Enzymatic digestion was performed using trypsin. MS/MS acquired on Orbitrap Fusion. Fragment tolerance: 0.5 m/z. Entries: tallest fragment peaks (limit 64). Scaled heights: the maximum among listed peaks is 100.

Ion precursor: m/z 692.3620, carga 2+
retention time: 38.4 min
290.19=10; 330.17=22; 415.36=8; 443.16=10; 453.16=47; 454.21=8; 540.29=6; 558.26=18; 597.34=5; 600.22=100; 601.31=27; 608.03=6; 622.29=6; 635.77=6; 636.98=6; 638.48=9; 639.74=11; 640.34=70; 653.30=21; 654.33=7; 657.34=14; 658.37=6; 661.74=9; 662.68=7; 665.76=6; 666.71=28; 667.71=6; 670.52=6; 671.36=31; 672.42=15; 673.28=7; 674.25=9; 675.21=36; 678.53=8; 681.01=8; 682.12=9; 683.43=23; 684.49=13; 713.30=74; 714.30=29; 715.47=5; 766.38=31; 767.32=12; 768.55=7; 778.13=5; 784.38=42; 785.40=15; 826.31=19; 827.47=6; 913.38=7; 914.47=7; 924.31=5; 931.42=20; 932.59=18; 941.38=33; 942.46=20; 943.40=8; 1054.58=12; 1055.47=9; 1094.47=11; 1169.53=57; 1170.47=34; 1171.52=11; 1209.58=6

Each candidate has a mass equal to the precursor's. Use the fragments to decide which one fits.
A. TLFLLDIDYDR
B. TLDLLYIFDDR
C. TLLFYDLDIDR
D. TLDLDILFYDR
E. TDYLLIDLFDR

The peptide is TLDLDILFYDR (D).

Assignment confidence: 99%
Fragment annotation:
y2: 290.19
y3: 453.16
y4: 600.22
y5: 713.30
y6: 826.31
y7: 941.38
y8: 1054.58
y9: 1169.53
b3: 330.17
b4: 443.16
b5: 558.26
b6: 671.36
b7: 784.38
b8: 931.42
b9: 1094.47
b10: 1209.58
y7-NH3: 924.31
b5-H2O: 540.29
b6-H2O: 653.30
b7-H2O: 766.38
b8-H2O: 913.38
b8-NH3: 914.47
precursor-H2O++: 683.43
y3 isotope: 454.21
y4 isotope: 601.31
b6 isotope: 672.42
y5 isotope: 714.30
b7-H2O isotope: 767.32
b7 isotope: 785.40
y6 isotope: 827.47
y7 isotope: 942.46
y8 isotope: 1055.47
y9 isotope: 1170.47